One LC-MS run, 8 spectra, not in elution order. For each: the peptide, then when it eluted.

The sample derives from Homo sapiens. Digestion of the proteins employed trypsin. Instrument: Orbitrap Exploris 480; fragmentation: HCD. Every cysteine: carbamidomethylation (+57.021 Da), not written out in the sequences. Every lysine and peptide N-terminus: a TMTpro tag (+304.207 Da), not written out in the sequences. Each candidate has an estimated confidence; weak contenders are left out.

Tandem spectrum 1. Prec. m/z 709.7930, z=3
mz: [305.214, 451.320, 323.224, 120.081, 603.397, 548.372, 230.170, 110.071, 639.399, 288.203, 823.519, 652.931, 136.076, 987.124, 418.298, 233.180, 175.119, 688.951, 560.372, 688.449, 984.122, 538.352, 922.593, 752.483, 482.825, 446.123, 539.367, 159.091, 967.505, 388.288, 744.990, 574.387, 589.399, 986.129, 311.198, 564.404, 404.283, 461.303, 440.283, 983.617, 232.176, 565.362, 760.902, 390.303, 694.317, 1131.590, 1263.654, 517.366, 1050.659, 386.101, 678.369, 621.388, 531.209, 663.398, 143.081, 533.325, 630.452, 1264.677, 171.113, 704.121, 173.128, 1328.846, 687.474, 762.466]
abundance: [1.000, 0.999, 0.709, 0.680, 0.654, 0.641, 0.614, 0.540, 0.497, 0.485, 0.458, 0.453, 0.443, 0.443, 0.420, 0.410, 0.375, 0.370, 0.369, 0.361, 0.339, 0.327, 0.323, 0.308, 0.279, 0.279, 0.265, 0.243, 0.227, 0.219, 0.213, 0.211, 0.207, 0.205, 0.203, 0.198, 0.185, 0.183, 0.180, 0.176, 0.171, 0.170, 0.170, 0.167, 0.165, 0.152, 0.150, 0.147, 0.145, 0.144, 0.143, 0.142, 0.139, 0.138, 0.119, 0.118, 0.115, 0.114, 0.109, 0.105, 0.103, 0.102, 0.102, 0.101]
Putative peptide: IKNLQVALTSK - secure
Identified fragments:
* 305.214 = intact tag
* 311.198 = y3-H2O++
* 390.303 = a1
* 418.298 = b1
* 451.320 = y1
* 482.825 = b3++
* 538.352 = y2
* 539.367 = b4++
* 603.397 = b5++
* 621.388 = y3-H2O
* 639.399 = y3
* 652.931 = b6++
* 688.449 = b7++
* 688.951 = b7++ isotope
* 704.121 = precursor-NH3+++
* 744.990 = b8++
* 752.483 = y4
* 823.519 = y5
* 922.593 = y6
tR = 81.4 min

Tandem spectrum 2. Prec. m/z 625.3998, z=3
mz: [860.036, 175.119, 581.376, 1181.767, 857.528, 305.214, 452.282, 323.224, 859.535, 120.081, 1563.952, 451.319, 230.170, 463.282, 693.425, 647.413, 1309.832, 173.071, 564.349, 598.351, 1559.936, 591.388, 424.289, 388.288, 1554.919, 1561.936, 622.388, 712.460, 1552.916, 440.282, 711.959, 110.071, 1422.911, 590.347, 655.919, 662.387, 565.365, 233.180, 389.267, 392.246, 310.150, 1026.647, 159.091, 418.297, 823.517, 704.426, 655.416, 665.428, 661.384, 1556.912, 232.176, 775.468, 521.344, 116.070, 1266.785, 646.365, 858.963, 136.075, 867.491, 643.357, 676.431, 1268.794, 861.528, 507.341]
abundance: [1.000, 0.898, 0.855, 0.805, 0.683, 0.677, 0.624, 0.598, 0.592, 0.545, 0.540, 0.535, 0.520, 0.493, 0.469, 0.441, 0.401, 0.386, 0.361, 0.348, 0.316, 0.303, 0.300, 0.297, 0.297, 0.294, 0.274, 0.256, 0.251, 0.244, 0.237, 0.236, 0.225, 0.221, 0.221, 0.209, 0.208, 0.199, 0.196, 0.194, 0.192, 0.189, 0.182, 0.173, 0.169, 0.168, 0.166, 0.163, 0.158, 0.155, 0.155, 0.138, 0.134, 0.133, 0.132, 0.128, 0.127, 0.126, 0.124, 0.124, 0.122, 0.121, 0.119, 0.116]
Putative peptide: FLGAPAKPPLVR - secure
Identified fragments:
* 120.081 = immonium F
* 175.119 = y1
* 305.214 = intact tag
* 424.289 = a1
* 452.282 = b1
* 507.341 = y6++
* 564.349 = y5-NH3
* 565.365 = b2
* 581.376 = y5
* 591.388 = y8++
* 622.388 = b3
* 647.413 = b7++
* 655.416 = y10++
* 655.919 = y10++ isotope
* 665.428 = a4
* 693.425 = b4
* 711.959 = y11++
* 712.460 = y11++ isotope
* 1181.767 = y8
* 1309.832 = y10
* 1422.911 = y11
tR = 78.6 min

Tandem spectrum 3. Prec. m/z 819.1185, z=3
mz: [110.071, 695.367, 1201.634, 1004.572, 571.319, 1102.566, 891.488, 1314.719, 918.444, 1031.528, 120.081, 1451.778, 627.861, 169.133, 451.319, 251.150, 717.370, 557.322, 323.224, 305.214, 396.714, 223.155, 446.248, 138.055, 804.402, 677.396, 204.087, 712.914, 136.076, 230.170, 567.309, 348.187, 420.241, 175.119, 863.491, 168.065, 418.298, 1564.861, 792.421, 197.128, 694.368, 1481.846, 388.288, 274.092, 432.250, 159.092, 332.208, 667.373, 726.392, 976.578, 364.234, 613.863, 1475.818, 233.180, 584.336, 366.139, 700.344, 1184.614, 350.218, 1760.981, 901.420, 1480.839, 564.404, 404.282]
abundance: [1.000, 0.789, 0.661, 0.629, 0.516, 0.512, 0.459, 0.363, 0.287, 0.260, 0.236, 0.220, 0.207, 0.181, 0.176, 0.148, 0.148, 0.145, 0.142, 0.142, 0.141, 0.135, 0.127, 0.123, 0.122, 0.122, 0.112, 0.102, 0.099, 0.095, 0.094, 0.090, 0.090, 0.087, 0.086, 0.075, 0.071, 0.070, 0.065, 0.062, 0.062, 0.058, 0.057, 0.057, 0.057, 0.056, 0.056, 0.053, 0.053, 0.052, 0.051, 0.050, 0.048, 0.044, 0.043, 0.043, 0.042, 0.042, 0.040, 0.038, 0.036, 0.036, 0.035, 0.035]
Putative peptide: DFQPVLHLVALNSPLSGGMR - secure
Identified fragments:
* 110.071 = immonium H
* 120.081 = immonium F
* 169.133 = internal-PV-CO
* 175.119 = y1
* 197.128 = internal-PV
* 223.155 = internal-LH-CO
* 251.150 = internal-LH
* 305.214 = intact tag
* 350.218 = internal-VLH
* 364.234 = internal-LHL
* 420.241 = b1
* 567.309 = b2
* 571.319 = b7++
* 627.861 = b8++
* 667.373 = a3
* 677.396 = b9++
* 695.367 = b3
* 700.344 = y7-NH3
* 712.914 = b10++
* 717.370 = y7
* 726.392 = y14++
* 792.421 = b4
* 804.402 = y8
* 863.491 = a5
* 891.488 = b5
* 901.420 = y9-NH3
* 918.444 = y9
* 976.578 = a6
* 1004.572 = b6
* 1031.528 = y10
* 1102.566 = y11
* 1184.614 = y12-NH3
* 1201.634 = y12
* 1314.719 = y13
* 1451.778 = y14
* 1564.861 = y15
* 1760.981 = y17
tR = 100.0 min

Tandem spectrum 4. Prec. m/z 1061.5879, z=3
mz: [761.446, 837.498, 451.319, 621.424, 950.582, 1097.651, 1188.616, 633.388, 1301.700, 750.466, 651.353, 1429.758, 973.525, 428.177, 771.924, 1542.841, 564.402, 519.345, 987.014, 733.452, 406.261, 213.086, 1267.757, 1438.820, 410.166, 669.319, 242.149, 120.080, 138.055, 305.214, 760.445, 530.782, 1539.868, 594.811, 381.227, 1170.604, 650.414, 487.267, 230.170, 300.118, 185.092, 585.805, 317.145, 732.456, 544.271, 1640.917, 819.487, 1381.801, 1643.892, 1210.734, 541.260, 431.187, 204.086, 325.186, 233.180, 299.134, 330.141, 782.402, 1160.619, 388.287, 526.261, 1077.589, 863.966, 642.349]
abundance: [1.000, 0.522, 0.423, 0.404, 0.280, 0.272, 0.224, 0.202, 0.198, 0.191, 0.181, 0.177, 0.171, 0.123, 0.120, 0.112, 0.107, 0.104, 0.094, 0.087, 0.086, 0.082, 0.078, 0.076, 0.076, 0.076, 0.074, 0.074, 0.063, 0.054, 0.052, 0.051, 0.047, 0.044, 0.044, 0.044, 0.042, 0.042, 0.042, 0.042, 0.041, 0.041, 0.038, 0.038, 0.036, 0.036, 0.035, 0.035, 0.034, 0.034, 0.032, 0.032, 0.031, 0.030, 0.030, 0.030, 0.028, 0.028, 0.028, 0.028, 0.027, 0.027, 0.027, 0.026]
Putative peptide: TLNQPDSQLQLTTGNGLFLSEGLK - secure
Identified fragments:
* 120.080 = immonium F
* 185.092 = internal-PD-CO
* 213.086 = internal-PD
* 242.149 = internal-QL
* 300.118 = internal-PDS
* 305.214 = intact tag
* 330.141 = internal-TGNG
* 406.261 = b1
* 428.177 = internal-QPDS
* 451.319 = y1
* 519.345 = b2
* 541.260 = internal-PDSQL
* 564.402 = y2
* 621.424 = y3
* 633.388 = b3
* 669.319 = internal-PDSQLQ
* 732.456 = y4-H2O
* 733.452 = a4
* 750.466 = y4
* 761.446 = b4
* 819.487 = y5-H2O
* 837.498 = y5
* 950.582 = y6
* 973.525 = b6
* 1097.651 = y7
* 1160.619 = a8
* 1170.604 = b8-H2O
* 1188.616 = b8
* 1210.734 = y8
* 1267.757 = y9
* 1301.700 = b9
* 1381.801 = y10
* 1429.758 = b10
* 1438.820 = y11
* 1539.868 = y12
* 1542.841 = b11
* 1640.917 = y13
* 1643.892 = b12
tR = 100.8 min

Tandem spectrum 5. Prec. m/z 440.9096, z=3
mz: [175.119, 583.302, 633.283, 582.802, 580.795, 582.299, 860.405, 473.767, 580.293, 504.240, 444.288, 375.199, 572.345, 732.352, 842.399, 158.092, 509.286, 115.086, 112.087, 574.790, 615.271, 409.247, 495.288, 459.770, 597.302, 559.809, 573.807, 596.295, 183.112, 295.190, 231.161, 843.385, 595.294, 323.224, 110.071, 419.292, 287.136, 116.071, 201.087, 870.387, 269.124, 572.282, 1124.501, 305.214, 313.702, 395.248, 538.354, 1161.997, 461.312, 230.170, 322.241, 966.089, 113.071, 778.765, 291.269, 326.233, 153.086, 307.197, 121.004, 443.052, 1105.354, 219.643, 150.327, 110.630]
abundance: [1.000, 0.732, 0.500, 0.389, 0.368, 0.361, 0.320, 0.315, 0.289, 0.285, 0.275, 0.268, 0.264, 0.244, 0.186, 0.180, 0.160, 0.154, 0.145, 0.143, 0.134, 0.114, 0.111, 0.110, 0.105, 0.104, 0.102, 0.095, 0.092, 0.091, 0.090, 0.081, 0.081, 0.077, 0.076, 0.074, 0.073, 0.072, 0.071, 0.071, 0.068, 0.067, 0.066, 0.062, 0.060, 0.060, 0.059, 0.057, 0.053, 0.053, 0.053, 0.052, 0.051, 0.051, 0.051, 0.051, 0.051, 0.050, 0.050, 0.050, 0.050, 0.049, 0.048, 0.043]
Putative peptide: RQVEEAER - secure
Identified fragments:
* 112.087 = immonium R-NH3
* 158.092 = y1-NH3
* 175.119 = y1
* 201.087 = internal-EA
* 231.161 = b1++
* 287.136 = y2-NH3
* 295.190 = b2++
* 305.214 = intact tag
* 375.199 = y3
* 409.247 = b4++
* 461.312 = b1
* 473.767 = b5++
* 504.240 = y4
* 509.286 = b6++
* 572.345 = b2-NH3
* 573.807 = b7++
* 615.271 = y5-H2O
* 633.283 = y5
* 732.352 = y6
* 842.399 = y7-H2O
* 843.385 = y7-NH3
* 860.405 = y7
tR = 20.4 min

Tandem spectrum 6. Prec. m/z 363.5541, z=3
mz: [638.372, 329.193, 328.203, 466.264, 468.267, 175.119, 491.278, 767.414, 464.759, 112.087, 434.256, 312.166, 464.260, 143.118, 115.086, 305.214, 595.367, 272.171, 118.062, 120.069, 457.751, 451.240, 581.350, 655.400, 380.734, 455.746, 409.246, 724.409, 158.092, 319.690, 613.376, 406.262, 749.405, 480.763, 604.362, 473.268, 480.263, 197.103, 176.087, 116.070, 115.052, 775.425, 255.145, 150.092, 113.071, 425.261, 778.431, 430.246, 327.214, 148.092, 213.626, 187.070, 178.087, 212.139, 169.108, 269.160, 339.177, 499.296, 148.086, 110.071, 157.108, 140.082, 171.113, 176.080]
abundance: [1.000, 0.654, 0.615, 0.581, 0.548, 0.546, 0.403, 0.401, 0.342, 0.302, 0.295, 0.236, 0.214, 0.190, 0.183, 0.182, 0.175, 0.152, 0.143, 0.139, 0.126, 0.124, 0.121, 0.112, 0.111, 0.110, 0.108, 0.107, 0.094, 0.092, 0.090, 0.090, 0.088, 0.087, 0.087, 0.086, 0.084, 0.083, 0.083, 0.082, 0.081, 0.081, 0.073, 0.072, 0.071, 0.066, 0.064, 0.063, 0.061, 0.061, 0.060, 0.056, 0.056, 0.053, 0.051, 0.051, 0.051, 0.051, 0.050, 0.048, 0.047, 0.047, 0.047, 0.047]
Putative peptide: EGLRGPR - secure
Identified fragments:
* 112.087 = immonium R-NH3
* 143.118 = internal-GL-CO
* 157.108 = y1-H2O
* 158.092 = y1-NH3
* 171.113 = internal-GL
* 175.119 = y1
* 255.145 = y2-NH3
* 272.171 = y2
* 305.214 = intact tag
* 312.166 = y3-NH3
* 319.690 = y6-NH3++
* 327.214 = internal-GLR
* 328.203 = y6++
* 329.193 = y3
* 380.734 = b4++
* 406.262 = a1
* 409.246 = b5++
* 434.256 = b1
* 468.267 = y4-NH3
* 473.268 = b2-H2O
* 491.278 = b2
* 581.350 = y5-NH3
* 604.362 = b3
* 638.372 = y6-NH3
* 655.400 = y6
tR = 23.9 min

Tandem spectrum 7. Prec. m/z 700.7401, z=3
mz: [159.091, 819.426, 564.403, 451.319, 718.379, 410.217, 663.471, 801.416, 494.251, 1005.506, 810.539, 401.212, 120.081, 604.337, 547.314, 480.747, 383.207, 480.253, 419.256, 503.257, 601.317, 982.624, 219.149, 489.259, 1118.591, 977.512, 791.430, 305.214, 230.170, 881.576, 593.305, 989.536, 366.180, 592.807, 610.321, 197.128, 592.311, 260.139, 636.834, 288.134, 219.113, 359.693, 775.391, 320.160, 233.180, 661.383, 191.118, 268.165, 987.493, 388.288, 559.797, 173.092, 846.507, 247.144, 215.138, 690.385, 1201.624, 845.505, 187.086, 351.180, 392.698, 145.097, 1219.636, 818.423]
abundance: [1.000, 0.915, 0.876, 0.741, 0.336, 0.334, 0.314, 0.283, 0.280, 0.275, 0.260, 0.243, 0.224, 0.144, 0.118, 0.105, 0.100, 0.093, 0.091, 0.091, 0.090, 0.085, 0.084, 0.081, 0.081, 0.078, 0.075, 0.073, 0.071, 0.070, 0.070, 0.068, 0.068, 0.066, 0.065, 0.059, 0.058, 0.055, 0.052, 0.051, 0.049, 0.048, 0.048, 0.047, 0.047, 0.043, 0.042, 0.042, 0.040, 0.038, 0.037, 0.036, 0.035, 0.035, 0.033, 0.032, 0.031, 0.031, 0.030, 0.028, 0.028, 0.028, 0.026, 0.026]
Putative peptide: NQGNTWLTAFVLK - secure
Identified fragments:
* 120.081 = immonium F
* 145.097 = internal-TA-CO
* 159.091 = immonium W
* 173.092 = internal-TA
* 191.118 = internal-AF-CO
* 197.128 = internal-LT-H2O
* 215.138 = internal-LT
* 219.113 = internal-AF
* 219.149 = internal-FV-CO
* 247.144 = internal-FV
* 260.139 = internal-TW-CO
* 288.134 = internal-TW
* 305.214 = intact tag
* 320.160 = internal-TAF
* 419.256 = b1
* 451.319 = y1
* 547.314 = b2
* 564.403 = y2
* 604.337 = b3
* 663.471 = y3
* 690.385 = a4
* 718.379 = b4
* 791.430 = a5
* 801.416 = b5-H2O
* 810.539 = y4
* 819.426 = b5
* 881.576 = y5
* 977.512 = a6
* 982.624 = y6
* 987.493 = b6-H2O
* 1005.506 = b6
* 1118.591 = b7
* 1201.624 = b8-H2O
* 1219.636 = b8
tR = 102.5 min

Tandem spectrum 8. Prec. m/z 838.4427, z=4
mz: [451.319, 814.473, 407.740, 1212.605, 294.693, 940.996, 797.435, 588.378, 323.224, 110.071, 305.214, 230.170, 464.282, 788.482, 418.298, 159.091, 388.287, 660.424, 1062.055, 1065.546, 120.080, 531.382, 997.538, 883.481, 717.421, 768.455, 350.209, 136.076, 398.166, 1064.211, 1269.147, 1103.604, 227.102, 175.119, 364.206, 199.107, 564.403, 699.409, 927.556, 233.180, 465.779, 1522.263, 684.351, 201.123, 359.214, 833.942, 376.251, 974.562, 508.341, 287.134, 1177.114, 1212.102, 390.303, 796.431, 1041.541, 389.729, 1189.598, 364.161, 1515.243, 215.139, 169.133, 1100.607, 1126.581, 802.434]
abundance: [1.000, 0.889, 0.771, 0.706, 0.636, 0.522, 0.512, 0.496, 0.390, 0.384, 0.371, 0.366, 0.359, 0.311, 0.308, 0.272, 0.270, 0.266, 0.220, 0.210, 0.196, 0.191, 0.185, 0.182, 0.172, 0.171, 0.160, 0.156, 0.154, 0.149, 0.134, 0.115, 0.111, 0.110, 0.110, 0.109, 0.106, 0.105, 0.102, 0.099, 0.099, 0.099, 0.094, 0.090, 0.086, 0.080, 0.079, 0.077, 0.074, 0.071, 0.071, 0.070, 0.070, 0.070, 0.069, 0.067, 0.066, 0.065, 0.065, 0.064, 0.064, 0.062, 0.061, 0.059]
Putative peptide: LLEQWEKDDDIEEGDLPEHK - secure
Identified fragments:
* 110.071 = immonium H
* 159.091 = immonium W
* 199.107 = internal-PE-CO
* 227.102 = internal-PE
* 294.693 = y2++
* 305.214 = intact tag
* 350.209 = y3-H2O++
* 359.214 = y3++
* 364.161 = internal-PEH
* 390.303 = a1
* 407.740 = y4++
* 418.298 = b1
* 451.319 = y1
* 464.282 = y5++
* 531.382 = b2
* 588.378 = y2
* 660.424 = b3
* 699.409 = y3-H2O
* 717.421 = y3
* 768.455 = b7++
* 788.482 = b4
* 814.473 = y4
* 833.942 = precursor-H2O++++
* 883.481 = b9++
* 927.556 = y5
* 940.996 = b10++
* 974.562 = b5
* 997.538 = b11++
* 1062.055 = b12++
* 1103.604 = b6
* 1126.581 = b13++
* 1212.605 = b15++
* 1269.147 = b16++
tR = 84.5 min